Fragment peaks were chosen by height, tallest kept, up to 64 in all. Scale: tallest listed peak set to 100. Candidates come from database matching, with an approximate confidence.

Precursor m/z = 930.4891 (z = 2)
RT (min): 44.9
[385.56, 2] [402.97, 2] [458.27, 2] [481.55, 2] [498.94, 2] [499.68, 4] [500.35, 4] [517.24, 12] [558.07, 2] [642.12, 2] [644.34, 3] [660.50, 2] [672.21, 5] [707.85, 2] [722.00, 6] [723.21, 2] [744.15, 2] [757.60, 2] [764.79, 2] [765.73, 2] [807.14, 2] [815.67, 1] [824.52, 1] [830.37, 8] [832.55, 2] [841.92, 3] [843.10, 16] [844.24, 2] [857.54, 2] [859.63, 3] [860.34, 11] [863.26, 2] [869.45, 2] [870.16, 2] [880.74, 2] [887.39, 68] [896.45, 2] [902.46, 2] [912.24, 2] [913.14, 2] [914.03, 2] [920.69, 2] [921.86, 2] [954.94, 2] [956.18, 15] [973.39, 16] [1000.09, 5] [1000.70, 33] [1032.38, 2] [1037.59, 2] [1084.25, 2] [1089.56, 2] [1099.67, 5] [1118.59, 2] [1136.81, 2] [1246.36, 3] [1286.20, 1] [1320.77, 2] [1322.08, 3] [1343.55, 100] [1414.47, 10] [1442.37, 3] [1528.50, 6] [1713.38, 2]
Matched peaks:
- y8, 887.39
- y9 +L, 1000.70
- y10 +V, 1099.67
- y11 +F, 1246.36
- y12 +P, 1343.55
- y13 +A, 1414.47
- y14 2+ +N, 764.79
- y15 2+ +M, 830.37
- b5, 517.24
- b8 +PFV, 860.34
- b9 +L, 973.39
- b5-H2O, 498.94
- b8-NH3, 843.10
- b9-NH3, 956.18
- b8-NH3 M+1, 844.24
Peptide matches:
  SLMNAPFVLPTDELNAK: almost certain
Modified residues: none
Monoisotopic mass: 1858.9499 Da
Intensity explained: 73%
Cleavages seen: 8 of 16
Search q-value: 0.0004
Protein: Phosphoserine aminotransferase (serC, A0A136WHW9)
Order not fixed by the main ion series: S1-L2, P10-K17

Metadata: The study's record names Acetobacterium wieringae and Anaerotignum neopropionicum DSM 3847. Recorded for this sample: strain: Acetobacterium wieringae strain JM + Anaerotignum neopropionicum DSM 3847; material: cell pellet; treatment: carbon monoxide with 20 mM acetate; medium: basal medium with 1 mM formate, 0.1 g/L yeast extract, 20 mM acetate, CO/N2/CO2 (50:30:20) headspace; time: day 15; extract: SDS lysate, in-gel trypsin digest; fraction: gel slice 2. For digestion, trypsin was used. Spectra were recorded on LTQ Orbitrap using CID fragmentation. MS2 resolution: low (0.5 m/z tolerance).